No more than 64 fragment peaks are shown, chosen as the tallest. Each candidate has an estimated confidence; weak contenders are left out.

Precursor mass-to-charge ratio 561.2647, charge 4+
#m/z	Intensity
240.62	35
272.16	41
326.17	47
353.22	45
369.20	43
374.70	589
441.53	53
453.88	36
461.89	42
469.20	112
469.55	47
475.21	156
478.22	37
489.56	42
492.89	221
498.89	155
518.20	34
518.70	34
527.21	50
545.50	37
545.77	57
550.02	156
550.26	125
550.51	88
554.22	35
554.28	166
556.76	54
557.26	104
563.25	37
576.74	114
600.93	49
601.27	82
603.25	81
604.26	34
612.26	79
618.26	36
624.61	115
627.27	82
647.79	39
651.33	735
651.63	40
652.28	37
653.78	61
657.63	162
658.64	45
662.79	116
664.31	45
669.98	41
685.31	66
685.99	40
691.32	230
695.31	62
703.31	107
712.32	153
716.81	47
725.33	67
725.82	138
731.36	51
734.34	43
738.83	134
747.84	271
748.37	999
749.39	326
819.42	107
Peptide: (cam)-LTVASHEEM(ox)HNTAPPGQGHR
Match probability: 0.80
Could also be: anything else (0.20)
Marked peaks:
651.33 → y(6)
374.70 → y(7)²⁺
747.84 → b(13)²⁺
691.32 → y(19)³⁺
554.28 → y(5)
657.63 → y(18)³⁺
475.21 → b(12)³⁺
498.89 → b(13)³⁺
712.32 → b(12)²⁺
738.83 → b(13)-H2O²⁺
624.61 → y(17)³⁺
703.31 → b(12)-H2O²⁺
819.42 → y(8)
556.76 → precursor-H2O⁴⁺
441.53 → b(11)³⁺
731.36 → y(7)-NH3
600.93 → y(16)³⁺
326.17 → y(6)²⁺
353.22 → b(3)-H2O
369.20 → y(3)
272.16 → b(2)
240.62 → y(4)-NH3²⁺

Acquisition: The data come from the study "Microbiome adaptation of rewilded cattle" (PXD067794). Source species: Bos taurus. Experimental condition: material: feces; setting: rewilded free-ranging herd, forest and coastal foraging; extract: microbial cell protein, in-gel tryptic digest. Digestion was done with trypsin. For these measurements the instrument was timsTOF Pro.